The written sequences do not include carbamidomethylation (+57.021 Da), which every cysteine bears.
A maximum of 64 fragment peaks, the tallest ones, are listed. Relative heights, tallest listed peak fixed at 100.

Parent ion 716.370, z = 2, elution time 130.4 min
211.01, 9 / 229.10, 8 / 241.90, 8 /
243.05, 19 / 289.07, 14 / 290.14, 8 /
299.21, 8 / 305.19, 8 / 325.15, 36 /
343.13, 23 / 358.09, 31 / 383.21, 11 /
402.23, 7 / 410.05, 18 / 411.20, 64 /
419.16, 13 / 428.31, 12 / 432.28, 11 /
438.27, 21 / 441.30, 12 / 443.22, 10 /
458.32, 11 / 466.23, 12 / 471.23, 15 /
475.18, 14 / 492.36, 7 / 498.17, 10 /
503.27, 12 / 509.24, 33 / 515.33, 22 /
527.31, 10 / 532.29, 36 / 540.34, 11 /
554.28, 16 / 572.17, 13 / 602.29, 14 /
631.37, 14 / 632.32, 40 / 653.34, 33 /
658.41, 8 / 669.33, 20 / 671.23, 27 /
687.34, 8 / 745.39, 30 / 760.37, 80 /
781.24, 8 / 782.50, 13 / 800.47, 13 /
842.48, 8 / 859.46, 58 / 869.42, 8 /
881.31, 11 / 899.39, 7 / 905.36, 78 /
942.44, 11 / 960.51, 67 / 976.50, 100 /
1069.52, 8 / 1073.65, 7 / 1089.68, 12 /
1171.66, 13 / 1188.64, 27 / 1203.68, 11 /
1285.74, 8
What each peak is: y4 432.28; y5 +A 503.27; y6 +E 632.32; y7 +I 745.39; y8 +C 905.36; y9 +A 976.50; y10 +L 1089.68; y11 +N 1203.68; y11++ 602.29; b2 +EV 229.10; b3 +N 343.13; b5 +LA 527.31; b6 +C 687.34; b7 +I 800.47; b2-H2O 211.01; b3-H2O 325.15; b4-H2O 438.27; b5-H2O 509.24; b6-H2O 669.33; a4 428.31
Suggested sequence: EVNLACIEAGDLK
Probability: 99%
PTMs: only the fixed ones | Molecular formula: C60H102N16O22S | Calculated monoisotopic mass: 1430.7075 Da | Bonds covered: 8 of 12 | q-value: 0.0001 | Neutral mass: 1430.725 Da | Stretches of unproven order: E1-V2, G10-K13

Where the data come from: The specimen is from Leishmania donovani. Deep proteome profiling of Leishmania donovani HU3 promastigotes used for proteogenomic re-annotation of the genome, including new protein-coding genes, N-terminal extensions and post-translational modifications. A single cultured sample was digested by different procedures (S-Trap or in-gel, trypsin or chymotrypsin) and analysed by LC-MS/MS; there are no experimental groups. Recorded for this sample: strain: HU3; material: promastigote cells; time: mid-logarithmic growth phase; medium: RPMI with 10% fetal bovine serum and hemin. The enzyme used for digestion was trypsin. Acquisition instrument: LTQ Orbitrap Velos. Fragment m/z values are accurate only to about 0.5.